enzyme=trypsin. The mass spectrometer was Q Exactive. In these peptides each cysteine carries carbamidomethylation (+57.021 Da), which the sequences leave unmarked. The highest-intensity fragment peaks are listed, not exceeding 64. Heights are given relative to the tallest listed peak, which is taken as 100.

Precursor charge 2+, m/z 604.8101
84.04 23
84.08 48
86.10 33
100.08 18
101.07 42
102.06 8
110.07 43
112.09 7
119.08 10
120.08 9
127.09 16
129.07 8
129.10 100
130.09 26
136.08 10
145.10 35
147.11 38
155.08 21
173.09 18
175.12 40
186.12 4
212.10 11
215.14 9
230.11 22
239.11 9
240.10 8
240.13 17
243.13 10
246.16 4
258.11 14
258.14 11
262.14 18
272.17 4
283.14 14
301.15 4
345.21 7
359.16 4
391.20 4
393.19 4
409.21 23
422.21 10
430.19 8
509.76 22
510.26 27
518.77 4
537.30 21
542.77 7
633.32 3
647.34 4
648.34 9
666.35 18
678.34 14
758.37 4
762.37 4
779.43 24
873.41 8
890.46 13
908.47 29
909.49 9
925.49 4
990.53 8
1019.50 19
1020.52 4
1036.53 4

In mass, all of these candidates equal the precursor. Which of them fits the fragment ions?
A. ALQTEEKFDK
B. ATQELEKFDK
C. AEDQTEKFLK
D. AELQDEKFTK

Candidate B, ATQELEKFDK.

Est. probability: 99%
Annotated peaks: imm(E-H2O) 84.04, imm(K-NH3) 84.08, imm(L/I) 86.10, imm(Q) 101.07, imm(E) 102.06, imm(F) 120.08, y1-H2O 129.10, y1-NH3 130.09, a2 145.10, y1 147.11, b2-H2O 155.08, b2 173.09, int. TQ-H2O 212.10, int. EL-CO 215.14, int. TQ 230.11, int. QE-H2O 240.10, int. EK-H2O 240.13, int. EL 243.13, int. QE 258.11, int. EK 258.14, y2 262.14, b3-H2O 283.14, b3 301.15, int. TQE 359.16, y3-H2O 391.20, y3 409.21, b4 430.19, y8-H2O^2+ 509.76, y8-NH3^2+ 510.26, y8^2+ 518.77, y4 537.30, y5-H2O 648.34, y5 666.35, y6 779.43, y7-H2O 890.46, y7 908.47, y8-NH3 1019.50, y8 1036.53